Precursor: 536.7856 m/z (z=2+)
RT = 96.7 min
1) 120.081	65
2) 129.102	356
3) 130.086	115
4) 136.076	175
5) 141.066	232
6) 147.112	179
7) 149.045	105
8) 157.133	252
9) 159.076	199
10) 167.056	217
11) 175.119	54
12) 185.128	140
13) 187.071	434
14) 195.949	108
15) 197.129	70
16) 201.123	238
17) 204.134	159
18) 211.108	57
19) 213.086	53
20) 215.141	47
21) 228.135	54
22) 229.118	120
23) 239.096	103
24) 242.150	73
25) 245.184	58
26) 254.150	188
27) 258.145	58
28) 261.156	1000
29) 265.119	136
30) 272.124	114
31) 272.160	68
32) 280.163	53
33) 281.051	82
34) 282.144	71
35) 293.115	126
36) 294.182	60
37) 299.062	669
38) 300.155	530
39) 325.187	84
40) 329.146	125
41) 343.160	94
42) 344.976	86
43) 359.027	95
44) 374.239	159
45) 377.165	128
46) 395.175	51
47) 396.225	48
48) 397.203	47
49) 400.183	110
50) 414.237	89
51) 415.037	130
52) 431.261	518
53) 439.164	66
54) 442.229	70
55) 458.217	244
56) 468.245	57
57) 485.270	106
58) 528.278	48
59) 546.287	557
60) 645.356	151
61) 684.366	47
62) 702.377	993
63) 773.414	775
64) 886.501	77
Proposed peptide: ADLAGVDGIGGK [almost certain]
Formula: C45H77N13O17; Calculated monoisotopic mass: 1071.5560 Da; Precursor mass error: +0.6 ppm; Matched intensity: 65%; Backbone bonds with an ion: 10 of 11; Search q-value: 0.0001; Observed mass: 1071.557 Da; Specificity: one end was not made by the enzyme
Peaks accounted for: 147.112 (y1 +K); 204.134 (y2 +G); 261.156 (y3 +G); 374.239 (y4 +I); 431.261 (y5 +G); 546.287 (y6 +D); 645.356 (y7 +V); 702.377 (y8 +G); 773.414 (y9 +A); 886.501 (y10 +L); 187.071 (b2 +AD); 300.155 (b3 +L); 129.102 (y1-H2O); 130.086 (y1-NH3); 414.237 (y5-NH3); 684.366 (y8-H2O); 282.144 (b3-H2O); 159.076 (a2); 272.160 (a3); 157.133 (internal LA-CO); 185.128 (internal LA); 201.123 (internal DL-CO); 228.135 (internal AGV); 229.118 (internal DL); 242.150 (internal LAG); 272.124 (internal GVD); 329.146 (internal GVDG); 343.160 (internal AGVD)

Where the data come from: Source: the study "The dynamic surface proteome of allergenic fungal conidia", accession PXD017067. The sample: strain: CEA10; material: resting conidia. Proteins were proteolysed with trypsin. The peptides were measured on Q Exactive.